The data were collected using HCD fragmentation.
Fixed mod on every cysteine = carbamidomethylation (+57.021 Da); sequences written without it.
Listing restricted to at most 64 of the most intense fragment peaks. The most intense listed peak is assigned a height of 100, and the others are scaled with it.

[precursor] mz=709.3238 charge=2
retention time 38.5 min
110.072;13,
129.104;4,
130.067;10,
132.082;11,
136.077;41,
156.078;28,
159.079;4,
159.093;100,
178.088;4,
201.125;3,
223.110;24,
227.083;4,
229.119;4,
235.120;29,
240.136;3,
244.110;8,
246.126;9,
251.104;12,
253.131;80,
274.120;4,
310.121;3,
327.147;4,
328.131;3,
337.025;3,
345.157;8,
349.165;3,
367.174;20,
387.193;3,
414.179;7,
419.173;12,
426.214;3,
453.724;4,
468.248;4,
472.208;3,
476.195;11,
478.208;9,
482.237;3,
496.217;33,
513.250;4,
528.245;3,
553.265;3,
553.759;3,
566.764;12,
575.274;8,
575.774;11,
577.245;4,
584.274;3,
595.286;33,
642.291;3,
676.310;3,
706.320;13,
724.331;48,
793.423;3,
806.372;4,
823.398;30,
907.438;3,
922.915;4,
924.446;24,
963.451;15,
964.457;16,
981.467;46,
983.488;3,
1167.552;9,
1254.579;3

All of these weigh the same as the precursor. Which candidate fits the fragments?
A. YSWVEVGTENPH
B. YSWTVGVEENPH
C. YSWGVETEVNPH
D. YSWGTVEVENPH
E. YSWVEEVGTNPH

Candidate D, YSWGTVEVENPH. A count of matched b and y ions gives 9 for A, 10 for B, 10 for C, 13 for D and 8 for E.

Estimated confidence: 99%
Fragment matches: imm H at 110.072; imm Y at 136.077; y1 at 156.078; imm W at 159.093; internal-TV at 201.125; a2 at 223.110; internal-VE at 229.119; y2-H2O at 235.120; internal-WG at 244.110; internal-SW-CO at 246.126; b2 at 251.104; y2 at 253.131; internal-SW at 274.120; internal-WGT-H2O at 327.147; internal-WGT at 345.157; y3-H2O at 349.165; y3 at 367.174; b3-H2O at 419.173; y8-H2O 2+ at 453.724; internal-EVEN at 472.208; b4-H2O at 476.195; y4-H2O at 478.208; y9-H2O 2+ at 482.237; y4 at 496.217; y10-H2O 2+ at 575.274; y10-H2O 2+ isotope at 575.774; b5-H2O at 577.245; y10 2+ at 584.274; y5 at 595.286; b6-H2O at 676.310; y6-H2O at 706.320; y6 at 724.331; y7-NH3 at 806.372; y7 at 823.398; y8 at 924.446; y9-H2O at 963.451; y9-H2O isotope at 964.457; y9 at 981.467; y10 at 1167.552; y11 at 1254.579